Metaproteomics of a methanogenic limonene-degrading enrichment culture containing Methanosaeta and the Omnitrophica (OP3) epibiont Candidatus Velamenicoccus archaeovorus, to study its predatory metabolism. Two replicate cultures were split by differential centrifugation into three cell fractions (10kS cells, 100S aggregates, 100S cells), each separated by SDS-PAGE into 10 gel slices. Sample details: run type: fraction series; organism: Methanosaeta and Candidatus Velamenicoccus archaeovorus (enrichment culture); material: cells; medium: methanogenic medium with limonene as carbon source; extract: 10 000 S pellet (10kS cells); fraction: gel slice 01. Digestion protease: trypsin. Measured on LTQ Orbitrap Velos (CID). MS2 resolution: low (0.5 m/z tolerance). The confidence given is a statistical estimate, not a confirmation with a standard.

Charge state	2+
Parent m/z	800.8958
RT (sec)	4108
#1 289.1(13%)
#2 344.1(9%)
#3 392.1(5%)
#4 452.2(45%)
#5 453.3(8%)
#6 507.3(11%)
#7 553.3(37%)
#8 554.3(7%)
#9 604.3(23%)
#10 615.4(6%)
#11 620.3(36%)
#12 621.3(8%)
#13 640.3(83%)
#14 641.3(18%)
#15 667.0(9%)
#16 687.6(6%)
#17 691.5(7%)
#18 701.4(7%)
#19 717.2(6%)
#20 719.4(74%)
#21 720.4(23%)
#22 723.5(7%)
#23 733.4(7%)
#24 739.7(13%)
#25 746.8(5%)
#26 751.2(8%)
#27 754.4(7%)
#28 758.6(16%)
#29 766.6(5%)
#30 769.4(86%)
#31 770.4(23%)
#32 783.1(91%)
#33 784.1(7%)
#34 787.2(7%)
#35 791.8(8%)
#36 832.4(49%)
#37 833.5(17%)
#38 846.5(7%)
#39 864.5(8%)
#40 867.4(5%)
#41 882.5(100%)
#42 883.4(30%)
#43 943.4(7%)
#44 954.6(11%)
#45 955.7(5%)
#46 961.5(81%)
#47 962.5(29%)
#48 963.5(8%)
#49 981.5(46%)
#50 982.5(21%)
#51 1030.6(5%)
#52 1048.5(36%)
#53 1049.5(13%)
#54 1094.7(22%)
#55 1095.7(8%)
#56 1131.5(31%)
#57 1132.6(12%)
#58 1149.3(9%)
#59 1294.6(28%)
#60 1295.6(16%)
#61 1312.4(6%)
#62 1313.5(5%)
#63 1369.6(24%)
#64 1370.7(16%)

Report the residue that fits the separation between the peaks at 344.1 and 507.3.
A gap of 163.2 fits tyrosine (Y), residue mass 163.1.

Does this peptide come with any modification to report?
No modifications to list.

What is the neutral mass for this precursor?
1599.777 Da = 2 × (m/z − 1.00728).

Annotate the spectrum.
289.1 y3, 452.2 y4, 553.3 y5, 640.3 y6, 769.4 y7, 882.5 y8, 981.5 y9, 1094.7 y10, 344.1 b3, 507.3 b4, 620.3 b5, 719.4 b6, 832.4 b7, 961.5 b8, 1048.5 b9, 1369.6 b12, 864.5 y8-18, 701.4 b6-18, 943.4 b8-18, 1030.6 b9-18, 1131.5 b10-18, 1294.6 b11-18, 691.5 a6, 453.3 y4 isotope, 554.3 y5 isotope, 621.3 b5 isotope, 641.3 y6 isotope, 720.4 b6 isotope, 770.4 y7 isotope, 833.5 b7 isotope, 883.4 y8 isotope, 962.5 b8 isotope, 982.5 y9 isotope, 1049.5 b9 isotope, 1095.7 y10 isotope, 1132.6 b10-18 isotope, 1295.6 b11-18 isotope, 1370.7 b12 isotope

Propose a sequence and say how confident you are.
DLDYLVLESTYGGR
Estimated probability: 0.99

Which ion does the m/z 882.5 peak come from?
At m/z 882.5: y8, corresponding to the last 8 residues (LESTYGGR), charge 1+.

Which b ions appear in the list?
b3, b4, b5, b6, b7, b8, b9 and b12.

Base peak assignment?
The ion y8 gives the peak at m/z 882.5; it corresponds to the last 8 residues (LESTYGGR), charge 1+.

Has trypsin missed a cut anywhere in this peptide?
Zero missed sites.